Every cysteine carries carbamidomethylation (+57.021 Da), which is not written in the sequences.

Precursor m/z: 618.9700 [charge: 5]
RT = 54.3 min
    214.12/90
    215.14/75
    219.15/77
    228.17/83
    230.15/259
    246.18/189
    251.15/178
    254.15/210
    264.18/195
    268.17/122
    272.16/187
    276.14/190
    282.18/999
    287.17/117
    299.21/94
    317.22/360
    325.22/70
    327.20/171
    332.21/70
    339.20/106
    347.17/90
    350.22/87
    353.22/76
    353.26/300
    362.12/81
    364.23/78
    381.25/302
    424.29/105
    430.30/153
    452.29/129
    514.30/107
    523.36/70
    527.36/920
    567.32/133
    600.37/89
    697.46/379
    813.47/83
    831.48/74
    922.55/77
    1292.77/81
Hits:
* TKGITVFQALIHLVKGN(deam)MGTGILGLPLAVK 55%
* TKGITVFQ(deam)ALIHLVKGNMGTGILGLPLAVK 25%
* TKGITVFQALIHLVKGNMGTGILGLPLAVK as its M+1 isotope 10%
Organism: Homo sapiens
Precursor neutral mass: 3089.814 Da
Annotation, assuming the first: 246.18 [y2], 317.22 [y3], 430.30 [y4], 527.36 [y5], 264.18 [y5^2+], 697.46 [y7], 230.15 [b2], 287.17 [b3], 600.37 [b6], 228.17 [y2-H2O], 299.21 [y3-H2O], 254.15 [int(GIT-H2O)], 268.17 [int(GLP)], 272.16 [int(GIT)], 282.18 [int(PLA)], 347.17 [int(FQA)], 350.22 [int(HLV)], 364.23 [int(LIH)], 381.25 [int(LGLP)]

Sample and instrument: The material is from Homo sapiens. Experimental condition: material: urinary exosomes. The digesting enzyme was trypsin. Ions fragmented via HCD.